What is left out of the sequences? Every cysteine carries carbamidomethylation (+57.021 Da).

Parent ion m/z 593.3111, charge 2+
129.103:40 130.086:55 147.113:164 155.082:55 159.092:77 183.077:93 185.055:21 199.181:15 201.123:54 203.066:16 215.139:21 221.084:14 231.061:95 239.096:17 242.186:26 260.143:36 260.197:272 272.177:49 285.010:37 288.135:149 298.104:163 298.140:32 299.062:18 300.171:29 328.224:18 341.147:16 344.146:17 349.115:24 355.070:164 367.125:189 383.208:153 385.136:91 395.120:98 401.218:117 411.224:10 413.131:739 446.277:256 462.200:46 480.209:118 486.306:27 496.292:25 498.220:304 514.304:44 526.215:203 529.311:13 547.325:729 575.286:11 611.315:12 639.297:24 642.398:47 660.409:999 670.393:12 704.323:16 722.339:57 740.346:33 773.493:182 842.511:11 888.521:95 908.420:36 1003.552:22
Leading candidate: (-17.03)-QADDIITWLK (prob. 0.99)
Formula: C55H84N12O17; Precursor error: -0.1 ppm; Explained intensity: 86%; Neutral mass: 1184.608 Da; Residues whose order the peaks leave open: Q1-A2
Assigned peaks: 129.103 y1-H2O+; 130.086 y1-NH3+; 147.113 y1+; 155.082 a2+; 159.092 imm. W; 183.077 b2+; 203.066 int(DD-CO); 215.139 int(IT); 231.061 int(DD); 242.186 y2-H2O+; 260.197 y2+; 272.177 int(WL-CO); 288.135 int(TW); 298.104 b3+; 300.171 int(WL); 328.224 int(IIT); 344.146 int(DDI); 383.208 int(ITW-H2O); 385.136 a4+; 395.120 b4-H2O+; 401.218 int(ITW); 413.131 b4+; 446.277 y3+; 498.220 a5+; 514.304 int(IITW); 526.215 b5+; 529.311 y4-H2O+; 547.325 y4+; 639.297 b6+; 642.398 y5-H2O+; 660.409 y5+; 722.339 b7-H2O+; 740.346 b7+; 773.493 y6+; 888.521 y7+; 908.420 b8-H2O+; 1003.552 y8+

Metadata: The study's record names Spodoptera frugiperda and Trichoplusia ni. Recorded for this sample: strain: High Five; material: cells; extract: tryptic peptides, high pH reversed-phase prefractionated; method: MaxQuant Andromeda peak list, HCD FTMS. Digestion was done with trypsin. Fragment m/z values are singly charged equivalents where a charge could be assigned, and as recorded otherwise.